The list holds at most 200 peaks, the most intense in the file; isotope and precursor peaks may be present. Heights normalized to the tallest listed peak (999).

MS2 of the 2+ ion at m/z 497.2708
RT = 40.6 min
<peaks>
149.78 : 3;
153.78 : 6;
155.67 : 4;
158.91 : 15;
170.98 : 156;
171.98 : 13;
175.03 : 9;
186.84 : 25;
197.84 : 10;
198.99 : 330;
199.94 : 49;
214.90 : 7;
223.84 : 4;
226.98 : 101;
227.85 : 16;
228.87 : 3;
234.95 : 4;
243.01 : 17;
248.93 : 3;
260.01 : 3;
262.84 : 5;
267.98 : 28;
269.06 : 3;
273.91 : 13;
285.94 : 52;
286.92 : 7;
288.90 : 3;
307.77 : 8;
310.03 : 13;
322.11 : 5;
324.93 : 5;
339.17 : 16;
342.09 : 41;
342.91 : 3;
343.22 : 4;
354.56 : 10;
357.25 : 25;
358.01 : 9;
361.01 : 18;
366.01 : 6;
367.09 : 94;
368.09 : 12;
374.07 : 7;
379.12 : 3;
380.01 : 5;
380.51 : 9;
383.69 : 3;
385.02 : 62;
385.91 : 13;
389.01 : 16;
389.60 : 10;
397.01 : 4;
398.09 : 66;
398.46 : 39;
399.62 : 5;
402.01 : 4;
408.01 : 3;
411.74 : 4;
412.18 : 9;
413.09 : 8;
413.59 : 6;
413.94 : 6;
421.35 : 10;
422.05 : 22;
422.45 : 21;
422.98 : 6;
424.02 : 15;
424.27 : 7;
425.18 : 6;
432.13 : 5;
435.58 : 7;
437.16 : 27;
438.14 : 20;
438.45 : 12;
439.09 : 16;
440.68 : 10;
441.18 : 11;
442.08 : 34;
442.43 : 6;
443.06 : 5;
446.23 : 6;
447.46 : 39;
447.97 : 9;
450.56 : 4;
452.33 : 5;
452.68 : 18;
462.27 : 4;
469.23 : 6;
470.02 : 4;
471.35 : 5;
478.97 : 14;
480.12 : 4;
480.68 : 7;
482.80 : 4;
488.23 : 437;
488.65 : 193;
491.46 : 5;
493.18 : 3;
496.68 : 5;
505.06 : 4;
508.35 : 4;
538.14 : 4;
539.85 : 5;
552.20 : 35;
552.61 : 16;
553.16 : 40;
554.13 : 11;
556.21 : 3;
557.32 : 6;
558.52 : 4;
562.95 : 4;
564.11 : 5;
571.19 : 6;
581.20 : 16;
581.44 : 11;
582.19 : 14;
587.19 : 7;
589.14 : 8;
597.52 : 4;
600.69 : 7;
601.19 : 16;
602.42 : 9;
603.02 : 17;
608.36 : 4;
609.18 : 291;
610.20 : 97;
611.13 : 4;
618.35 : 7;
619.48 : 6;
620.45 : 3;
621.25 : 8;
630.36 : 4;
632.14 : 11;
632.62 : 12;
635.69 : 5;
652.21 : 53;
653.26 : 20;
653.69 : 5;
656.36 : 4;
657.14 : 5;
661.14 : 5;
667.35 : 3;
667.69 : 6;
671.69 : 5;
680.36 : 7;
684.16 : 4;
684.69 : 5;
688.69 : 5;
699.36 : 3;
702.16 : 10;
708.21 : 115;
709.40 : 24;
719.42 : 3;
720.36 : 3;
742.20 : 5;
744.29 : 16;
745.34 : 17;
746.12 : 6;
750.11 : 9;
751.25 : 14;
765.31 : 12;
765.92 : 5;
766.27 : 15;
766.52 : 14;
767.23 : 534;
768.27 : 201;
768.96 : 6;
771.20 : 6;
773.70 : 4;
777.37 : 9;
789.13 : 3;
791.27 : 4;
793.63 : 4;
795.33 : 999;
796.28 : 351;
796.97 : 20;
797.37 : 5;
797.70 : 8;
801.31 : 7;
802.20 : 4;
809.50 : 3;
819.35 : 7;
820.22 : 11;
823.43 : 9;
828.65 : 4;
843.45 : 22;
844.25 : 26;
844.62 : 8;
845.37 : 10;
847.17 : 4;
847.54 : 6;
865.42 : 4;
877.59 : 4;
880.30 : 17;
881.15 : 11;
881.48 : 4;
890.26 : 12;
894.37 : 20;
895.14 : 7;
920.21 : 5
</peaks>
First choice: VVSVGDYVR
Confidence: 99%
Chemical formula: C44H72N12O14
Monoisotopic mass: 992.5291 Da
Bonds covered: 5 of 8
Observed mass: 992.527 Da
Order not fixed by the main ion series: Y7-R9
Matched peaks: y3 437.16, y4 552.20, y5 609.18, y6 708.21, y7 795.33, y7^2 398.09, b2 198.99, b3 285.94, b4 385.02, b5 442.08, b3-H2O 267.98, b4-H2O 367.09, a2 170.98, precursor-H2O^2 488.23, b4-H2O iso1 368.09, b4 iso1 385.91, y5 iso1 610.20, y6 iso1 709.40, y7 iso1 796.28

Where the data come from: The sample analysed here came from Rhizobium cf. leguminosarum. Experimental condition: material: whole cell lysate; treatment: sulfoquinovose. Protein digestion was performed with trypsin. MS2 spectra: CID, acquired on LTQ Orbitrap Elite. The fragment scans are low resolution (about ±0.5 m/z).